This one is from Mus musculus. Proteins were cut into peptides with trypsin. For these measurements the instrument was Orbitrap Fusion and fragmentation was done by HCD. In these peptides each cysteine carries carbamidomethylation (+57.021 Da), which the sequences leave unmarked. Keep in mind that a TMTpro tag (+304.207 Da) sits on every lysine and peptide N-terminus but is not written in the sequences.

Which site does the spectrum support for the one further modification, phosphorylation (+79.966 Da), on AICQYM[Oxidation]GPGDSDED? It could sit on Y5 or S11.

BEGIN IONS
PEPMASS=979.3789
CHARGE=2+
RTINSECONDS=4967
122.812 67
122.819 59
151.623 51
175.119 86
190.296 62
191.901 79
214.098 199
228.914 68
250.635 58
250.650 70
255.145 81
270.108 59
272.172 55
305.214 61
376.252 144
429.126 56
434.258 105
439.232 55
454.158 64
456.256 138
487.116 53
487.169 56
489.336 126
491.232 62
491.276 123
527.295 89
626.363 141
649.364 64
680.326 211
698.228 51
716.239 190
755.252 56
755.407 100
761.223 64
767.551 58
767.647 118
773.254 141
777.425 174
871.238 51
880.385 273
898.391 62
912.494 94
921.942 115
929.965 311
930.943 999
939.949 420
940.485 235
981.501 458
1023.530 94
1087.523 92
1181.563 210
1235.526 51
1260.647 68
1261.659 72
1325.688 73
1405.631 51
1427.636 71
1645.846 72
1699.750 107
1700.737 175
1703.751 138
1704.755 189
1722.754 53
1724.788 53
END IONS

Site assignment: S11 (AICQYM[Oxidation]GPGDS[Phospho]DED). The modification must be on S11, not on Y5, to fit y8 at 871.238, b5 at 940.485 and b6 at 1087.523.

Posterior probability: 99%
Interpreted peaks:
- whole tag, 305.214
- b1, 376.252
- b2, 489.336
- b3, 649.364
- y7-98, 716.239
- y8-98, 773.254
- b4, 777.425
- y8, 871.238
- a5, 912.494
- b5, 940.485
- b6-64, 1023.530
- b6, 1087.523